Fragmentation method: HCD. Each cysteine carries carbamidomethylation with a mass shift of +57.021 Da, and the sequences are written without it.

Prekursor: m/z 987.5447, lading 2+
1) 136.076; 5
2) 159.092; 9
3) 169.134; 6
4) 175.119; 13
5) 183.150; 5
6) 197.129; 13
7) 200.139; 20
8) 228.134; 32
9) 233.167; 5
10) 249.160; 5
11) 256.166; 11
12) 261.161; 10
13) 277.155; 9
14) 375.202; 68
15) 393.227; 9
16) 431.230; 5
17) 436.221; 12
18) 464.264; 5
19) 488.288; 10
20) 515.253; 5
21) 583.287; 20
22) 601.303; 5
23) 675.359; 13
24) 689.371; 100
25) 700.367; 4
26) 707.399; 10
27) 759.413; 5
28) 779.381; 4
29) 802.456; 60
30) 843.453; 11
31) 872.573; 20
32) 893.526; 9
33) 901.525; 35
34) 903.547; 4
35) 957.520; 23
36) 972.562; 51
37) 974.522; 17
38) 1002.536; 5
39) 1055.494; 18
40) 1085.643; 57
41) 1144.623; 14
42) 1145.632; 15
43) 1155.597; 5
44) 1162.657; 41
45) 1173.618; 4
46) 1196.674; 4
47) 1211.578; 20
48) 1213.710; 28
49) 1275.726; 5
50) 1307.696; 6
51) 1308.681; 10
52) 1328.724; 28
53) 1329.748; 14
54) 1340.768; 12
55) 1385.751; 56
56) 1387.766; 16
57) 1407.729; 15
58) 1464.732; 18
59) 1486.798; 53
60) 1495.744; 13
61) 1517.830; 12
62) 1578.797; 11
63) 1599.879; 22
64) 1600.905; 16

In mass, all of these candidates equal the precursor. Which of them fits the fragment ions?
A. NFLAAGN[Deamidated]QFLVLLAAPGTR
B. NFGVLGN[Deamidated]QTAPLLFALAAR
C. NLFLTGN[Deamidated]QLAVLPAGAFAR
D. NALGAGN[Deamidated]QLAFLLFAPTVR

Answer: C

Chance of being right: 98%
Peak assignments: {"175.12": "y_1", "393.23": "y_3", "464.26": "y_4", "689.37": "y_7", "802.46": "y_8", "901.53": "y_9", "972.56": "y_10", "1085.64": "y_11", "1213.71": "y_12", "1328.72": "y_13", "1385.75": "y_14", "1486.80": "y_15", "1599.88": "y_16", "228.13": "b_2", "375.20": "b_3", "488.29": "b_4", "1002.54": "b_9", "1196.67": "y_12-NH3", "1155.60": "b_11-NH3", "200.14": "a_2", "233.17": "internal LF-CO", "261.16": "internal LF"}